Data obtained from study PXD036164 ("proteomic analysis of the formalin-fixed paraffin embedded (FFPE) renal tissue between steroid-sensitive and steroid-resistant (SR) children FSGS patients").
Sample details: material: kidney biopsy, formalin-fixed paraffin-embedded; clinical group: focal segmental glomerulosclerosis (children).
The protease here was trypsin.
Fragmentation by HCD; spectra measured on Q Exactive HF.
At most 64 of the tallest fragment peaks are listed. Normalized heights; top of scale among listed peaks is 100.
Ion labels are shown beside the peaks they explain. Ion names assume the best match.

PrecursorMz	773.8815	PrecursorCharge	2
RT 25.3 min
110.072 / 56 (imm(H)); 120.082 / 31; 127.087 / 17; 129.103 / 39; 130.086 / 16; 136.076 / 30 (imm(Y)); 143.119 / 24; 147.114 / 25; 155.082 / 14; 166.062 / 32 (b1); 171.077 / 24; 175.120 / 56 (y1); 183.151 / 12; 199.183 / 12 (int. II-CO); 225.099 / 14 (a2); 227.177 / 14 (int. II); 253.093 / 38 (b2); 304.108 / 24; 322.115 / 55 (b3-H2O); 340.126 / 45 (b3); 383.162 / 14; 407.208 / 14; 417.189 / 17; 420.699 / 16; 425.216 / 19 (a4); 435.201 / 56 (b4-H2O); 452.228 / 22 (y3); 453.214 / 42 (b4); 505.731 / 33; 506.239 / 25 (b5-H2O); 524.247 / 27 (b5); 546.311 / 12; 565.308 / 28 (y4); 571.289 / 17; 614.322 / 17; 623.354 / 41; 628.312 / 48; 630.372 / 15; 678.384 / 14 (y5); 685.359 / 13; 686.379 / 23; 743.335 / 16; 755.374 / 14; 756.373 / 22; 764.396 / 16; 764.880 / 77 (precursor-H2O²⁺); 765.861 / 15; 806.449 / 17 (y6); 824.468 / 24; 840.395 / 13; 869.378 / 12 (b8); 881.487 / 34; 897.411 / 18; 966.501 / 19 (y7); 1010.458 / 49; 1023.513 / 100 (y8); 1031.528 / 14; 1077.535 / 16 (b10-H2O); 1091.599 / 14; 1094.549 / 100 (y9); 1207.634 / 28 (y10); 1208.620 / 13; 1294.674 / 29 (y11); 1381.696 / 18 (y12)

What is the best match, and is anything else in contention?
{"(+27.99)-HSSLAGC(+57.02)QIINYR": "90%"}